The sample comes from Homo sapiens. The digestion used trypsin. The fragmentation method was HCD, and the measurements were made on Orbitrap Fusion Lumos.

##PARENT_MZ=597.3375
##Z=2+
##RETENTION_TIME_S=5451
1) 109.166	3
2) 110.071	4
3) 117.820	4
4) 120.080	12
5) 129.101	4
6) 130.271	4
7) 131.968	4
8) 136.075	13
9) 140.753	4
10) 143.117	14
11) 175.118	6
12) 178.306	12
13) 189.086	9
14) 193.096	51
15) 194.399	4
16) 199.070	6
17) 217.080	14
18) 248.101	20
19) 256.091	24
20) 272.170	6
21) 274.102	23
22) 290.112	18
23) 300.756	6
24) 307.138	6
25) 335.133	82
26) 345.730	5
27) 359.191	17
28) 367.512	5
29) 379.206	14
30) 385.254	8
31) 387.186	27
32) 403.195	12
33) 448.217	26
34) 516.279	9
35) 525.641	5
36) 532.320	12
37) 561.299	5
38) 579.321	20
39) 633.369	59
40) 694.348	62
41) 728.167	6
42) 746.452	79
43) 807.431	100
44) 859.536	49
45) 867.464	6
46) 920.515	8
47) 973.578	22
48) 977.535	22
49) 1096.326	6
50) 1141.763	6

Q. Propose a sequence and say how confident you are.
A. [Carbamidomethyl]-YNIITFLPR [85%]

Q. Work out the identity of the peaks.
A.
120.080: Imm-F
136.075: Imm-Y
175.118: y1+
193.096: a1+
272.170: y2+
307.138: a2+
335.133: b2+
385.254: y3+
448.217: b3+
532.320: y4+
561.299: b4+
633.369: y5+
746.452: y6+
859.536: y7+
973.578: y8+

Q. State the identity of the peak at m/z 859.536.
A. The peak at m/z 859.536 comes from y7+, that is, the last 7 residues (IITFLPR), charge 1+.

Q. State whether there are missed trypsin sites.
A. No, none.

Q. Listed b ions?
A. b2, b3 and b4.

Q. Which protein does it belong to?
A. Phospholipid-transporting ATPase IA (ATP8A1, Q9Y2Q0), residues 59 to 67.